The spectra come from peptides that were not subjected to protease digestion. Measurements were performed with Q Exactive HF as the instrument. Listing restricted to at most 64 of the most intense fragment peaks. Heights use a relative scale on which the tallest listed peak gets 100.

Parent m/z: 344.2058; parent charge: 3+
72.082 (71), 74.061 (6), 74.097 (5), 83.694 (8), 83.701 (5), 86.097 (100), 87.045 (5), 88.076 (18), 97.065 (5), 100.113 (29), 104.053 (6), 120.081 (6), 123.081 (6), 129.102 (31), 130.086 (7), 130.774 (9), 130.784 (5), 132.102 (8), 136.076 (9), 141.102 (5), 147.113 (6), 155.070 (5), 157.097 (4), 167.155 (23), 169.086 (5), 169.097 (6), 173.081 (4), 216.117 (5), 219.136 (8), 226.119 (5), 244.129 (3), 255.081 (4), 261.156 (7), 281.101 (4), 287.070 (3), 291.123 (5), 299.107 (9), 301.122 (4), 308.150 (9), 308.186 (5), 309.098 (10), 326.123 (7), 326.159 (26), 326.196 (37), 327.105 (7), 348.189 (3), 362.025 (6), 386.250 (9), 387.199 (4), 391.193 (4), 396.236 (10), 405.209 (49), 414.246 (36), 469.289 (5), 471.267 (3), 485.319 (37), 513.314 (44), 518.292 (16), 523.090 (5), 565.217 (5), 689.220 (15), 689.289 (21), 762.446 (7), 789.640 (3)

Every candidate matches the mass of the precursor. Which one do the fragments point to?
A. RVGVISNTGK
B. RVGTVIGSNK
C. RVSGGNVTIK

Final answer: B, RVGTVIGSNK. In terms of matched b and y ions, the counts are 3 for A, 8 for B and 2 for C.

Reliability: 99%
Annotated peaks:
147.113	y1
74.061	y1++
261.156	y2
348.189	y3
405.209	y4
518.292	y5
414.246	b4
513.314	b5
129.102	y1-H2O
130.086	y1-NH3
244.129	y2-NH3
387.199	y4-H2O
120.081	b2-NH3++
396.236	b4-H2O
386.250	a4
485.319	a5
157.097	internal-VG
72.082	immonium V
86.097	immonium L/I